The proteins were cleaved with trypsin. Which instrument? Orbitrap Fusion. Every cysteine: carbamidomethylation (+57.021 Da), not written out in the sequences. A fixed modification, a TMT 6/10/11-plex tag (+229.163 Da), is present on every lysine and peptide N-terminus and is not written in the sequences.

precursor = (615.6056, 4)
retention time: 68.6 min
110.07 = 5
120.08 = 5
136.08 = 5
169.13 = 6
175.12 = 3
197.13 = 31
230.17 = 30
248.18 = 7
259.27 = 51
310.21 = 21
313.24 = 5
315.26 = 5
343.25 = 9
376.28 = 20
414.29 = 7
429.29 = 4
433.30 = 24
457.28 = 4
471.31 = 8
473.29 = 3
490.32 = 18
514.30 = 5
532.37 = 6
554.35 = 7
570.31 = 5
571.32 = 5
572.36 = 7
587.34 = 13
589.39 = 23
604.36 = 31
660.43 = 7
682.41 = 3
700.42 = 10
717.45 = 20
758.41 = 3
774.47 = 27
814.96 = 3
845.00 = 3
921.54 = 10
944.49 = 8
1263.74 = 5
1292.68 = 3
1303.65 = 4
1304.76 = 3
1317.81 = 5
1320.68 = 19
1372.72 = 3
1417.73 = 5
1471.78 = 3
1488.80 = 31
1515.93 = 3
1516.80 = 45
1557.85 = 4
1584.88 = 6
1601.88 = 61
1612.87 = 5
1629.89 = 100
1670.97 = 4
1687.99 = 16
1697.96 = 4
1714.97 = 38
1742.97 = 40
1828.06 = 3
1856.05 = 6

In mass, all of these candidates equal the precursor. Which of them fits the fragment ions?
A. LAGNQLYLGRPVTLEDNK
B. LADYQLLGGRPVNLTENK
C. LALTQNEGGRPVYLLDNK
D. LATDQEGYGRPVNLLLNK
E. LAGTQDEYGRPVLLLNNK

Option: E; peptide: LAGTQDEYGRPVLLLNNK. Matching b and y ions: 5 for A, 4 for B, 5 for C, 10 for D and 18 for E.

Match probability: 99%
Marked peaks: 376.28 = y1, 490.32 = y2, 604.36 = y3, 717.45 = y4, 1515.93 = y11, 587.34 = y13(3+), 343.25 = b1, 414.29 = b2, 471.31 = b3, 572.36 = b4, 700.42 = b5, 944.49 = b7, 1320.68 = b10, 1417.73 = b11, 1516.80 = b12, 1629.89 = b13, 1742.97 = b14, 1856.05 = b15, 473.29 = y2-NH3, 554.35 = b4-H2O, 682.41 = b5-H2O, 1303.65 = b10-NH3, 315.26 = a1, 1292.68 = a10, 1488.80 = a12, 1601.88 = a13, 1714.97 = a14, 1828.06 = a15, 169.13 = int. PV-CO, 197.13 = int. PV, 310.21 = int. PVL, 136.08 = imm Y, 230.17 = intact tag